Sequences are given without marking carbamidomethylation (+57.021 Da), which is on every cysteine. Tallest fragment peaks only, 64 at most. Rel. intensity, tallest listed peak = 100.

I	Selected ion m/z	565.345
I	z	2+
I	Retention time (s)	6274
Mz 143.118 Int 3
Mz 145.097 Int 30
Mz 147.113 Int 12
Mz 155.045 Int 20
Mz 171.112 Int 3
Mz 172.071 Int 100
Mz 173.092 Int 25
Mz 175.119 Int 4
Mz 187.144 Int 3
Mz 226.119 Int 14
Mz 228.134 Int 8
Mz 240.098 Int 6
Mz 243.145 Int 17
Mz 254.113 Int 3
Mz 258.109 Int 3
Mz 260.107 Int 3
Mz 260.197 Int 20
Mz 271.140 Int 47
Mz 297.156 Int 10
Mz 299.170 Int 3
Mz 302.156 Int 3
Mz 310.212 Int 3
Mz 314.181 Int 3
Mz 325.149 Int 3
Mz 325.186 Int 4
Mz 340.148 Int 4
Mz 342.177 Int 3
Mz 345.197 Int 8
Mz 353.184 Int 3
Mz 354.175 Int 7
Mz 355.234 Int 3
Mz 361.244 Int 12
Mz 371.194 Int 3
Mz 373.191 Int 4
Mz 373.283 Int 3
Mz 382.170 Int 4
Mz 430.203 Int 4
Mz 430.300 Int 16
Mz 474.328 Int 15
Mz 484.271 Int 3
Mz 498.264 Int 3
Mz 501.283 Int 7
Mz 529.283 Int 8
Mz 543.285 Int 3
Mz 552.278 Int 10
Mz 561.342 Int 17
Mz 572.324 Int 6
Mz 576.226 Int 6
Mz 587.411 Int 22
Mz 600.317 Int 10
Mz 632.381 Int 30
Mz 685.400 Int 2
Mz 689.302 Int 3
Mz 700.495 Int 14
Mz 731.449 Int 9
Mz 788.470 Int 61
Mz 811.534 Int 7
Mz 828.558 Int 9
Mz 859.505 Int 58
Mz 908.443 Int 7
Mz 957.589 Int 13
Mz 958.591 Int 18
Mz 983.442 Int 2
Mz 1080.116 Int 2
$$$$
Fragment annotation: a2 = 145.097, b2 = 173.092, y5 = 587.411, y2 = 260.197, y4 = 474.328, y6 = 700.495, y8 = 957.589, y1 = 147.113, y3 = 361.244, y7 = 828.558, y7-17 = 811.534, internal-EQI = 371.194, internal-EQI-18 = 353.184, internal-QII = 355.234
Best candidate: TAEQIILTLK
Confidence in the match: confident, 99%
Modified residues: none
Intensity explained: 24%
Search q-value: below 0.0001
From protein: Holliday junction branch migration complex subunit RuvA (ruvA, Q6MKB7)
Protein positions: 121-130
Taxon: Bdellovibrio bacteriovorus
Measured neutral mass: 1128.675 Da
Order taken from the database: T1-A2
Probable co-eluting peptide: GNVAGVAMGLIK/2 at m/z 565.32, with b2 = 172.071, b3 = 271.140, b4 = 342.177, y3 = 373.283, y4 = 430.300, b6 = 498.264, y5 = 561.342, y6 = 632.381, y7 = 731.449, y8 = 788.470, y9 = 859.505

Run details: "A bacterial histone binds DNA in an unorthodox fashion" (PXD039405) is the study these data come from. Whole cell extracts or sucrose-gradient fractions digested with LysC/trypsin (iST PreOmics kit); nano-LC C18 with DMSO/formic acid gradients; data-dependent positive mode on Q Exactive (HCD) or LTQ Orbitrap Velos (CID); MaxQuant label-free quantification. Recorded for this sample: organism: Bdellovibrio bacteriovorus; material: cells; extract: whole cell extract; method: Q Exactive, HCD, 120 min gradient. The protein sample was treated with trypsin for digestion. Tandem mass spectra were obtained by HCD.